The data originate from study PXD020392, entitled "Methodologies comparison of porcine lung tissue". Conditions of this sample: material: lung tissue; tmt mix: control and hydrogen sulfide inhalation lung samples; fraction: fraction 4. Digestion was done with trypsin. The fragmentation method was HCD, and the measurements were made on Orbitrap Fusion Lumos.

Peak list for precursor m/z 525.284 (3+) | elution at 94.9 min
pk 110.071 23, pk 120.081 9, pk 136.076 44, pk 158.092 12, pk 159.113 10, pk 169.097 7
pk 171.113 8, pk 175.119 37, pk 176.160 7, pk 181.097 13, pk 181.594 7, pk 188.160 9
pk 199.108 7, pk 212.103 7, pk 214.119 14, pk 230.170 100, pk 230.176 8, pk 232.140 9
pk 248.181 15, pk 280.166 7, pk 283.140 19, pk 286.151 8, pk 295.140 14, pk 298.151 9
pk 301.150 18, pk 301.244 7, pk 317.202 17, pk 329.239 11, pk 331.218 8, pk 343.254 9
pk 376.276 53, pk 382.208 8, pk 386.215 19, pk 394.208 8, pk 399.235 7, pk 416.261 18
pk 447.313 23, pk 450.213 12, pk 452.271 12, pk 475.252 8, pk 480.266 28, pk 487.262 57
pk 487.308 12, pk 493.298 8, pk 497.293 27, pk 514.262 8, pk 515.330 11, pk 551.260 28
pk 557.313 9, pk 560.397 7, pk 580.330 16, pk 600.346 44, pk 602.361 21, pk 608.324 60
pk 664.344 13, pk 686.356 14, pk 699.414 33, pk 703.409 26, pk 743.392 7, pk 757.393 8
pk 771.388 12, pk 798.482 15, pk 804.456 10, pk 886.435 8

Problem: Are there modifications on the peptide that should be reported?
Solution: Yes, record oxidation on M13.

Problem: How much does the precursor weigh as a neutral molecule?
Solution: With 1.00728 as the proton mass, (m/z − 1.00728) × 3 = 1572.830 Da.

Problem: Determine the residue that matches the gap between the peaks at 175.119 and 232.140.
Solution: The gap comes to 57.021. The residue that fits is glycine (G), residue mass 57.021.

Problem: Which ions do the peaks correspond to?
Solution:
y_1	175.119
y_2	232.140
y_4	450.213
y_5	551.260
y_6	664.344
y_7^2+	382.208
b_2	214.119
b_3	301.150
b_5	514.262
y_1-NH3	158.092
y_4-CH4SO	386.215
y_5-CH4SO	487.262
y_6-CH4SO	600.346
y_7-CH4SO	699.414
y_8-CH4SO	798.482
b_3-H2O	283.140

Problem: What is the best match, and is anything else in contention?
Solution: VNSVNPTVVLTAM[+15.9949]GR
Conf.: secure, 99%

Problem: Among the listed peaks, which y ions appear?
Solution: y1, y2, y4, y5, y6 and y7.